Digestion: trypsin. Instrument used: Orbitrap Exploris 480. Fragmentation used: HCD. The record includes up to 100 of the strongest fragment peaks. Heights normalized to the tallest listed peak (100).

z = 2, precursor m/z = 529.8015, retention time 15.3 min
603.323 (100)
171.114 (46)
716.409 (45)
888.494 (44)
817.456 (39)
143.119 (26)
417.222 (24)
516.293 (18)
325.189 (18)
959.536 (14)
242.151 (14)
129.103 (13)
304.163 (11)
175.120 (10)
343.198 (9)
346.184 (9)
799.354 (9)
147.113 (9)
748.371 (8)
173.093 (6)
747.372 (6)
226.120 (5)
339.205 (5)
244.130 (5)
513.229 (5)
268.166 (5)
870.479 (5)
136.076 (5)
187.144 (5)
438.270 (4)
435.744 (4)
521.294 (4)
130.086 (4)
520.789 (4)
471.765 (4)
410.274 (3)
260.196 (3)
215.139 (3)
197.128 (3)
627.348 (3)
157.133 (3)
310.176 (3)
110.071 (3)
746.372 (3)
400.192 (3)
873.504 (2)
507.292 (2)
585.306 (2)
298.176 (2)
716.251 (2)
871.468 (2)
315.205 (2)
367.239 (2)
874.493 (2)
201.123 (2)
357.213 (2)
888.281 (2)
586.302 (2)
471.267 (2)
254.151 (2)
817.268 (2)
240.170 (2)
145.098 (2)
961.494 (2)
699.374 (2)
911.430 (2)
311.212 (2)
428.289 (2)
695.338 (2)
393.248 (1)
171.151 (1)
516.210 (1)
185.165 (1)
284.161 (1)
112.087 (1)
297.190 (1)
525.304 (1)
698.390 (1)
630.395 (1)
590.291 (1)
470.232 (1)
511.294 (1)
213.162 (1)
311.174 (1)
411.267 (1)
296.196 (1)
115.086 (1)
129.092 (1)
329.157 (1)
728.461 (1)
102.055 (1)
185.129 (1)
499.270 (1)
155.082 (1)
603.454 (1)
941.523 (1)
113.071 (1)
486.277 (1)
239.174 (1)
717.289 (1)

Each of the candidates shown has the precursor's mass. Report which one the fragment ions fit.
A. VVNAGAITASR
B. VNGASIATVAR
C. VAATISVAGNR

The answer is C, VAATISVAGNR.

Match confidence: secure
Peak labels: 175.120 (y1); 346.184 (y3); 417.222 (y4); 516.293 (y5); 603.323 (y6); 716.409 (y7); 817.456 (y8); 888.494 (y9); 959.536 (y10); 171.114 (b2); 242.151 (b3); 343.198 (b4); 329.157 (y3-NH3); 400.192 (y4-NH3); 586.302 (y6-NH3); 698.390 (y7-H2O); 870.479 (y9-H2O); 871.468 (y9-NH3); 435.744 (y9-H2O 2+); 941.523 (y10-H2O); 471.267 (y10-H2O 2+); 325.189 (b4-H2O); 438.270 (b5-H2O); 525.304 (b6-H2O); 143.119 (a2); 315.205 (a4); 521.294 (precursor-NH3 2+); 145.098 (AT-CO internal); 155.082 (AT-H2O internal); 173.093 (AT internal); 187.144 (TI-CO internal); 197.128 (TI-H2O internal); 201.123 (IS internal); 215.139 (TI internal); 226.120 (AAT-H2O internal); 244.130 (AAT internal); 357.213 (AATI internal); 112.087 (imm(R-NH3))